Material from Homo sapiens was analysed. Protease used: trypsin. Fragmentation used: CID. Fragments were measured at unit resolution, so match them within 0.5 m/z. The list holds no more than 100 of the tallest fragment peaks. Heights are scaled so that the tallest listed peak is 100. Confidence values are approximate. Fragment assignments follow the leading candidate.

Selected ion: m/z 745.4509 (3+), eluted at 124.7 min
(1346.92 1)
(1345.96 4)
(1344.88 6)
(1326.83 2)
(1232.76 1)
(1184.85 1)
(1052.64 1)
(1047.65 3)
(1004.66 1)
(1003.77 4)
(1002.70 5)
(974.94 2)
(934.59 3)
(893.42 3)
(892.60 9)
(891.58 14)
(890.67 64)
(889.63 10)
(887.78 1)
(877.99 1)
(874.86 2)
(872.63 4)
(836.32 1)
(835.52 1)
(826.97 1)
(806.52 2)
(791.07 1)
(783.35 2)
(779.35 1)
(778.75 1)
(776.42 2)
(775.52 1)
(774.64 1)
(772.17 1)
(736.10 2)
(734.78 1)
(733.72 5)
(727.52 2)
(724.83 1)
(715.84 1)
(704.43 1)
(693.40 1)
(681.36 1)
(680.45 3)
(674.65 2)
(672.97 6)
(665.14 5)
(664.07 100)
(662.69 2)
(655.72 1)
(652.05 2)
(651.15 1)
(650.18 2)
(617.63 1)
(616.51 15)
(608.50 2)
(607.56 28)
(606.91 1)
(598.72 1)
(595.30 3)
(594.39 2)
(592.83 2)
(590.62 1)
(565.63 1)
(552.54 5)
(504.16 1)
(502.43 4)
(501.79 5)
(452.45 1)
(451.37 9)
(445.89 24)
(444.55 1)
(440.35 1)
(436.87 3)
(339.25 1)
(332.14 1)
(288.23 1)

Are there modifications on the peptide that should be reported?
Yes, it is modified: a TMTpro tag on the N-terminus and a TMTpro tag on K15.

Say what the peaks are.
664.07 b10-H2O++
890.67 y5
607.56 b9-H2O++
445.89 y5++
616.51 b9++
891.58 y5 M+1
889.63 b6
451.37 y1
672.97 b10++
1344.88 b10
552.54 y2
1002.70 b7
680.45 y3
452.45 y1 M+1
681.36 y3 M+1

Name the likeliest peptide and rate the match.
[TMTpro]-ADVIADIQTIPIQTK[TMTpro]
Certainty: 0.99

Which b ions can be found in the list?
b6, b7, b9 and b10.

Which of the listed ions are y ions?
y1, y2, y3 and y5.